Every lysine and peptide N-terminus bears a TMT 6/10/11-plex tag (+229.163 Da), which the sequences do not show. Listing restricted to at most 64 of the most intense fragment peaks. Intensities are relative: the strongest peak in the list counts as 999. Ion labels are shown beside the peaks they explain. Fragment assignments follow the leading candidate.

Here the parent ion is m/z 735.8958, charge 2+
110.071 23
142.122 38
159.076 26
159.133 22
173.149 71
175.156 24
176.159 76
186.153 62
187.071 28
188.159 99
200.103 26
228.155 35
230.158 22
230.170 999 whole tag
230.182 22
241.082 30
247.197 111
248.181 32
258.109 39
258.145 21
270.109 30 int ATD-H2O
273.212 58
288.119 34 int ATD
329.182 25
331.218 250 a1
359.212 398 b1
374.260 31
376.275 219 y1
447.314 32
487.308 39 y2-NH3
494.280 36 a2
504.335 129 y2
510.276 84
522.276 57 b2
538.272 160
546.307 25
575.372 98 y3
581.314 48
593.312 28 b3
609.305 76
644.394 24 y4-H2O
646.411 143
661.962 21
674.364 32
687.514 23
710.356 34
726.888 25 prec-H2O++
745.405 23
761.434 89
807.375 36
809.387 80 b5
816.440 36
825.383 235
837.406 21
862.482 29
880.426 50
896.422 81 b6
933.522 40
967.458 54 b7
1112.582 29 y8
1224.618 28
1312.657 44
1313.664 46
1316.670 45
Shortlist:
1. EYATDSAQK | 99%
Modified residues: only the fixed ones
Theoretical neutral mass: 1469.7768 Da
Precursor error: +0.2 ppm
Backbone bonds with an ion: 7 of 8
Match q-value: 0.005
Precursor neutral mass: 1469.777 Da
Order not shown by the fragments: T4-D5

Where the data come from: Sample organism: Lathyrus oleraceus subsp. oleraceus. Sample details: material: seed protein isolate. The protease used was trypsin. Which instrument and fragmentation? Q Exactive and HCD.